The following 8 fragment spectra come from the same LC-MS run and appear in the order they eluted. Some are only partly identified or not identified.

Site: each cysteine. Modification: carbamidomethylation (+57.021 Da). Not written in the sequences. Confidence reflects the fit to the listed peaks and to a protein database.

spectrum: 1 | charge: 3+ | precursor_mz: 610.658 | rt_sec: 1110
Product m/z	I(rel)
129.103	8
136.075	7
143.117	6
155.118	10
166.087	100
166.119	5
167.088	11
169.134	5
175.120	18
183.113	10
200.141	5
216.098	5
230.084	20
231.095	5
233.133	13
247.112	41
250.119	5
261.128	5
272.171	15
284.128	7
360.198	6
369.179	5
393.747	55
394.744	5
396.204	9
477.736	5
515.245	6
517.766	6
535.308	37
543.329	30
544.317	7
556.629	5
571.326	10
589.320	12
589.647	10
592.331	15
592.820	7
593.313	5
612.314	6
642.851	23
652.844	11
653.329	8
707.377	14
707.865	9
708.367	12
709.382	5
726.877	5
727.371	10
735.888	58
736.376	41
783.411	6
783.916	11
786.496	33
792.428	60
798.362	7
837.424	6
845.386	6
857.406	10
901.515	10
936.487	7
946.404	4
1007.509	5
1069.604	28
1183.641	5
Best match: VM(ox)LGETNPADSK(me2)PGTIR [probable, 90%]
Modified residues: oxidation on M2 and dimethylation on K12
Intensity explained: 57%
Bond coverage: 10 of 16
Assignments: y1 (175.120), b2-CH4SO (183.113), TN internal (216.098), M(ox)L-CO internal (233.133), b2 (247.112), M(ox)L internal (261.128), y5^2 (272.171), PAD internal (284.128), b3 (360.198), y7^2 (393.747), y10^2 (535.308), y5 (543.329), prec-CH4SO^3 (589.320), y11^2 (592.331), y12^2 (642.851), y13^2 (707.377), y14-H2O^2 (726.877), y14-NH3^2 (727.371), y14^2 (735.888), y15-H2O^2 (783.411), y15-NH3^2 (783.916), y7 (786.496), y15^2 (792.428), y8 (901.515), y10 (1069.604), y11 (1183.641)

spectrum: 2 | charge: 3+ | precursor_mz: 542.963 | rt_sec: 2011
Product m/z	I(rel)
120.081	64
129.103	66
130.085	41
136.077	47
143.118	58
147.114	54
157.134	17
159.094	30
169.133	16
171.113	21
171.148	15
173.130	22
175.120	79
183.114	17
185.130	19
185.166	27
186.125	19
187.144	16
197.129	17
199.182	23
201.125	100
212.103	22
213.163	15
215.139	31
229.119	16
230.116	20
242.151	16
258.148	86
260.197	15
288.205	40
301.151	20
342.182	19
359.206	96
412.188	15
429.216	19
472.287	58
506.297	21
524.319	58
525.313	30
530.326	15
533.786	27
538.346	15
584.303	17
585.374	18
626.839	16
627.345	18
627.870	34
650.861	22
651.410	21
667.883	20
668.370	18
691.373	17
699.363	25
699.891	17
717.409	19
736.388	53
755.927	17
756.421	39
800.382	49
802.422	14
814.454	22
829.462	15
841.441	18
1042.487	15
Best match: DLEK(me)WQNNLLPSR [possible, 60%] / DLE(me)KWQNNLLPSR [unlikely, 20%]
Assignments (top candidate): immonium W (159.094), y1 (175.120), a2 (201.125), b2 (229.119), y3-NH3 (342.182), y3 (359.206), y4 (472.287), y5 (585.374), y10-NH3^2 (626.839), y10-NH3^2+i (627.345), y11-NH3^2 (691.373), y11^2 (699.891), y12^2 (756.421), b8 (1042.487)

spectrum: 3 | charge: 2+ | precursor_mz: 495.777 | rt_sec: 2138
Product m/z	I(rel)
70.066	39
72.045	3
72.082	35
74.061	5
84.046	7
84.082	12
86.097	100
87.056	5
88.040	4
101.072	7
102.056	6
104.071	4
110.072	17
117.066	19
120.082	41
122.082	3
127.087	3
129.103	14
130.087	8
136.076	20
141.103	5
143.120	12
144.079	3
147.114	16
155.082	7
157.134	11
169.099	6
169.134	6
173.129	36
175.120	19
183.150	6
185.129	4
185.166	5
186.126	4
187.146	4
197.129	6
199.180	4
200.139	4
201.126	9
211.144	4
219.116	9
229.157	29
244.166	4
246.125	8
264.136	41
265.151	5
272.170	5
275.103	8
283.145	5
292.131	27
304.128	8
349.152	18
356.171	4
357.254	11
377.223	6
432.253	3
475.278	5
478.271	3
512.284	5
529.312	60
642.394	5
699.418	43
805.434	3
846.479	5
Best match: SFGGILSPGR [unlikely, 35%]
Assignments: immonium P (70.066), immonium L/I (86.097), immonium F (120.082), PG-CO internal (127.087), PG internal (155.082), LS-CO internal (173.129), y1 (175.120), LS internal (201.126), a3 (264.136), b3 (292.131), b4 (349.152), y5-NH3 (512.284), y5 (529.312), y6 (642.394), y7 (699.418)

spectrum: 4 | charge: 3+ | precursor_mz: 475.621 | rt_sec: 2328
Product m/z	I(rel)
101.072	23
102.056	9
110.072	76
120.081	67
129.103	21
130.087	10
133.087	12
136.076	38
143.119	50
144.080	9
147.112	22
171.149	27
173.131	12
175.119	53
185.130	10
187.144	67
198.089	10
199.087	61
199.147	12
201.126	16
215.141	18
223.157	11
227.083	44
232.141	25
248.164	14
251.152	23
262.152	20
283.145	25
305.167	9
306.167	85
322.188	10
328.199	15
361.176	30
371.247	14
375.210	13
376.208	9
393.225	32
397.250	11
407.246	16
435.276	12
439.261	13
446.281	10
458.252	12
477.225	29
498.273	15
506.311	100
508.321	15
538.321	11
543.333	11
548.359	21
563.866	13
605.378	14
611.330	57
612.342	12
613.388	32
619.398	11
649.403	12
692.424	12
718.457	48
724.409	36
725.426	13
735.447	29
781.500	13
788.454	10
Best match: LHK(fo)VVNSILAFR [likely, 80%] / (fo)-LHKVVNSILAFR [unlikely, 5%]
Assignments (top candidate): immonium H (110.072), immonium F (120.081), y1 (175.119), a2 (223.157), b2 (251.152), y2-NH3 (305.167), y2 (322.188), y3 (393.225), b3 (407.246), b4 (506.311), b10-H2O^2 (543.333), b5 (605.378), y5 (619.398), b7-H2O (788.454)

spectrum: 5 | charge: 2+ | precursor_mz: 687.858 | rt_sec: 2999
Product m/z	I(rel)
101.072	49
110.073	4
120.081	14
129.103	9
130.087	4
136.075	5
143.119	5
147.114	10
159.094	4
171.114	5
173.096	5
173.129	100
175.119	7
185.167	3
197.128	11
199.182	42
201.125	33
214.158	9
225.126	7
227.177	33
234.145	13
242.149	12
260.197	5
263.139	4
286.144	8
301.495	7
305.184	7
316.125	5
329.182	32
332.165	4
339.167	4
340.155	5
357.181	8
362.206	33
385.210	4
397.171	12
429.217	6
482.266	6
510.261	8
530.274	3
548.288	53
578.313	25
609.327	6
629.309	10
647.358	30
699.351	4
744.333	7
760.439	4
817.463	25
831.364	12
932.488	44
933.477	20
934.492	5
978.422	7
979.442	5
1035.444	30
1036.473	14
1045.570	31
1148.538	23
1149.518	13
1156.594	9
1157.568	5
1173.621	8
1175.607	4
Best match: LLLGFSDAM(diox)TFK [possible, 45%] / ILLGFSDAM(diox)TFK [possible, 45%]
Assignments (top candidate): immonium F (120.081), y1-H2O (129.103), y1-NH3 (130.087), y1 (147.114), a2 (199.182), b2 (227.177), y5 (629.309), y6 (744.333), b8 (817.463), y7 (831.364), y8 (978.422), y9 (1035.444), y10 (1148.538)

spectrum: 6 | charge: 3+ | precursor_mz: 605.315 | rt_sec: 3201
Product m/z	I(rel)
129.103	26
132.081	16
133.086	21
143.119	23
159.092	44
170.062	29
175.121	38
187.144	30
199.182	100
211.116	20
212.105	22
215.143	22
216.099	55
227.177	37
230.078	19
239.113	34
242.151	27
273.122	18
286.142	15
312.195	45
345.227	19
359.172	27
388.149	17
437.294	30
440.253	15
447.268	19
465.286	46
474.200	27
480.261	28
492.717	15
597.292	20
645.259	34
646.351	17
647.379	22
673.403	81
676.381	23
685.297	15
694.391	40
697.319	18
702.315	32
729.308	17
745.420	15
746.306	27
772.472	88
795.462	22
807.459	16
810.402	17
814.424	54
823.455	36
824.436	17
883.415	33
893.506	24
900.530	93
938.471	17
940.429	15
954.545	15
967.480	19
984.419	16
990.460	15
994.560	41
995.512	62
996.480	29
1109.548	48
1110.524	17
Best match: no peptide assigned

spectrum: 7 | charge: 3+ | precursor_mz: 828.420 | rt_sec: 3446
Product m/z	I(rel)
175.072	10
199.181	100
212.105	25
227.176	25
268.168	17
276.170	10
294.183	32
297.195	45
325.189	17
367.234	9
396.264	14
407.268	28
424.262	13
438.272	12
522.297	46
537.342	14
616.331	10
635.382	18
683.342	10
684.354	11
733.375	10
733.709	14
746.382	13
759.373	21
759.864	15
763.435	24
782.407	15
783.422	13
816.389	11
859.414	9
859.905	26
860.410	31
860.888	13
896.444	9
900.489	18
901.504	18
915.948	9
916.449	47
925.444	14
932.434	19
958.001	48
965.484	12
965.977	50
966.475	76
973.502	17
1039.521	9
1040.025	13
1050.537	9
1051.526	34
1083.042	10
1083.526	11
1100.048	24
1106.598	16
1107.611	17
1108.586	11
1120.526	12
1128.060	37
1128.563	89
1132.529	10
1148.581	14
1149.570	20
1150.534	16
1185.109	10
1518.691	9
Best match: no confident match

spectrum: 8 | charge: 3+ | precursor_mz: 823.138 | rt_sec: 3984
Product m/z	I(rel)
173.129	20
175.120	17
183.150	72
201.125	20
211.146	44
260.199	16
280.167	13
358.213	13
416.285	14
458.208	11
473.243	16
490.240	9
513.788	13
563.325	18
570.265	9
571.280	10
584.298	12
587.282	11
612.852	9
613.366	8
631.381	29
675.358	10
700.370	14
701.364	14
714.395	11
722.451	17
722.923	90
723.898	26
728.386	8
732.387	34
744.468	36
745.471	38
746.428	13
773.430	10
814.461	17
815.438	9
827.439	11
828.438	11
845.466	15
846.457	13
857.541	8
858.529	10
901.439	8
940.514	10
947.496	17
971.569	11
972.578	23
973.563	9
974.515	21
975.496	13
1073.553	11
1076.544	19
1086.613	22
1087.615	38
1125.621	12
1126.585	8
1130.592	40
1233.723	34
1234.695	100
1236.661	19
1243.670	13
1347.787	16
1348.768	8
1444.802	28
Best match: none found

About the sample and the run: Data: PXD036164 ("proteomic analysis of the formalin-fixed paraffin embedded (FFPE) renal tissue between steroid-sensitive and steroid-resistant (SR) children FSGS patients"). The sample was taken from Homo sapiens. Experimental condition: material: kidney biopsy, formalin-fixed paraffin-embedded; clinical group: focal segmental glomerulosclerosis (children). Proteins were subjected to digestion with trypsin. Recorded with HCD fragmentation (instrument: Q Exactive HF).